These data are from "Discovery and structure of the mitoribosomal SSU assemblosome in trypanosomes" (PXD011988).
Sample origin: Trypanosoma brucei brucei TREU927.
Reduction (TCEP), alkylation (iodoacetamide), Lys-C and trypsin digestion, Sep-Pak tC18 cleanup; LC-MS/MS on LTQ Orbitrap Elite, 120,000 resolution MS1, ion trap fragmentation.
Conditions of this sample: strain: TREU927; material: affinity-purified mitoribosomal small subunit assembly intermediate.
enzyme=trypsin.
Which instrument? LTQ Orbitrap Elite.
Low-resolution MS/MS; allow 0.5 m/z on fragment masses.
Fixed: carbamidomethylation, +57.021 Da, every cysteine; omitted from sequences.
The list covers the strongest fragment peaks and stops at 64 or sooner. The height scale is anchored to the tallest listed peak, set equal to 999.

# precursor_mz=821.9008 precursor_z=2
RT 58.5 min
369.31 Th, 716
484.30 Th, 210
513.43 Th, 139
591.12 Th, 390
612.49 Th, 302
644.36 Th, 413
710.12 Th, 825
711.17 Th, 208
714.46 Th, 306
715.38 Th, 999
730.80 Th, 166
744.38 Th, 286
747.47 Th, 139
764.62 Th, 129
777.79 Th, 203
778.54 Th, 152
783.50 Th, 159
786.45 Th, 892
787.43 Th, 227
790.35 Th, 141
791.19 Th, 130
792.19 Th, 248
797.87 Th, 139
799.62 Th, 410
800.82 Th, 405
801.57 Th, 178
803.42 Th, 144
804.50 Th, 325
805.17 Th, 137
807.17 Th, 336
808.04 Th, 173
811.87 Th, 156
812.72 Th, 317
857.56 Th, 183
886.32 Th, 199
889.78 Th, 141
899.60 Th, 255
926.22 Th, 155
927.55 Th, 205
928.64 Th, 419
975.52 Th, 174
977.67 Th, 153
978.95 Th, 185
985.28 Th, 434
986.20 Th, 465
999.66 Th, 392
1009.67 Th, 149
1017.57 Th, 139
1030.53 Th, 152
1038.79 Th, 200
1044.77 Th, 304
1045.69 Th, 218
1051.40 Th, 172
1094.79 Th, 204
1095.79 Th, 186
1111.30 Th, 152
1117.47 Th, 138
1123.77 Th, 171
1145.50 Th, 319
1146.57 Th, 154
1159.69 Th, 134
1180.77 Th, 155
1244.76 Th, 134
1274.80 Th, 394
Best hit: ALDVVDMIAACDPPR
Probability correct: 99%
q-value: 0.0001
Species: Trypanosoma brucei
Residues the ladder does not order: A1-V4, P13-R15
Marked peaks: y3+ at 369.31 | y4+ at 484.30 | y5+ at 644.36 | y6+ at 715.38 | b7+ at 744.38 | y7+ at 786.45 | y7+ isotope at 787.43 | prec-H2O++ at 812.72 | b8+ at 857.56 | y8+ at 899.60 | b9+ at 928.64 | b10+ at 999.66 | y9+ at 1030.53 | y10+ at 1145.50 | y10+ isotope at 1146.57 | b11+ at 1159.69 | y11+ at 1244.76 | b12+ at 1274.80